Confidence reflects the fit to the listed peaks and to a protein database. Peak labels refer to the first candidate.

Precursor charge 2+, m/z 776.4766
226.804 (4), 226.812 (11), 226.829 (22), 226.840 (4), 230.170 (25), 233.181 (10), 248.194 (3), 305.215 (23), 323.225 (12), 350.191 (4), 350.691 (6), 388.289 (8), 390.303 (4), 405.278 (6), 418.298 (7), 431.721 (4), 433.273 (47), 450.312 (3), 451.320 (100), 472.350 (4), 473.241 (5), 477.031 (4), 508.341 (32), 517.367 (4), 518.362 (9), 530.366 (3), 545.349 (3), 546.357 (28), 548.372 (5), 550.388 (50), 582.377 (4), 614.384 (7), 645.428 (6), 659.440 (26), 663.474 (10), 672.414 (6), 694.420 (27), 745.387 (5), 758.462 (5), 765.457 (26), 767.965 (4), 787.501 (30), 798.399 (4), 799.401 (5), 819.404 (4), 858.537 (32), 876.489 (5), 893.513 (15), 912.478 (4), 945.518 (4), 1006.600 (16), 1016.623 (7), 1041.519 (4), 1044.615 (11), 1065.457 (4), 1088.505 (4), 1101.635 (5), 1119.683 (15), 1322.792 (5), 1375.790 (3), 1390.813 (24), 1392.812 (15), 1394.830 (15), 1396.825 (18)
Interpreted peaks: 451.320 -> y1 +K[+304.2071], 508.341 -> y2 +G, 694.420 -> y3 +W, 765.457 -> y4 +A, 893.513 -> y5 +Q, 1006.600 -> y6 +L, 1119.683 -> y7 +I, 433.273 -> b1 +[+304.2071]-Q, 546.357 -> b2 +I, 659.440 -> b3 +L, 787.501 -> b4 +Q, 858.537 -> b5 +A, 1044.615 -> b6 +W, 1101.635 -> b7 +G, 876.489 -> y5-NH3, 405.278 -> a1, 518.362 -> a2, 1016.623 -> a6, 767.965 -> precursor-NH3(2+), 305.215 -> cleaved tag
First choice: [+304.2071]-QILQAWGK[+304.2071] 99%
Calculated mass: 1550.9430 Da
Explained intensity: 56%
Bond coverage: 7 of 7
From protein: Sensory/regulatory protein RpfC (Bd3430, Q6MHV5)
Organism: Bdellovibrio bacteriovorus
Precursor neutral mass: 1550.939 Da

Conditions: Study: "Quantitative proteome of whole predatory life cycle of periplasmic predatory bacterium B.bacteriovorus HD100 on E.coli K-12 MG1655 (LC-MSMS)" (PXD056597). Sample source (organism): Bdellovibrio bacteriovorus HD100. The digestion used trypsin. Instrument used: Orbitrap Fusion Lumos.